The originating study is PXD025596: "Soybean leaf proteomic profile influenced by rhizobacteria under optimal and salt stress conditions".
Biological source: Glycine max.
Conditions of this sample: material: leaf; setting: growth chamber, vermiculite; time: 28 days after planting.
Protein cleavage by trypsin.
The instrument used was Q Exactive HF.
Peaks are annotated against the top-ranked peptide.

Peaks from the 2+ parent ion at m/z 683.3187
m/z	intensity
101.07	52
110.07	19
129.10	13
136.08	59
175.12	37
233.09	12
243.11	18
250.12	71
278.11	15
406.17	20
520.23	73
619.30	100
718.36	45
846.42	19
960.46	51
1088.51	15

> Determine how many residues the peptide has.
Residue count: 11.

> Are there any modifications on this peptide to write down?
Yes. On the peptide: carbamidomethylation on C10.

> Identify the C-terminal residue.
R, arginine.

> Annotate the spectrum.
| m/z | ion |
|---|---|
| 619.30 | y5 |
| 520.23 | y4 |
| 250.12 | a2 |
| 136.08 | immonium Y |
| 101.07 | immonium Q |
| 960.46 | y8 |
| 718.36 | y6 |
| 175.12 | y1 |
| 406.17 | b3 |
| 846.42 | b7 |
| 243.11 | internal QN |
| 278.11 | b2 |
| 1088.51 | y9 |

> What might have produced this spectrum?
NYQNQVVANC(cam)R, probability 99%

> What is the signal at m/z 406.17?
What appears at m/z 406.17 is b3, namely the first 3 residues (NYQ), charge 1+.

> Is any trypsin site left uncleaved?
Zero missed sites.

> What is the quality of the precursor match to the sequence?
Calculated m/z 683.3200 implies an error of -2.0 ppm.

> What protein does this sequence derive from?
Serine hydroxymethyltransferase (LOC100305381, C6ZJY9), residues 381 to 391.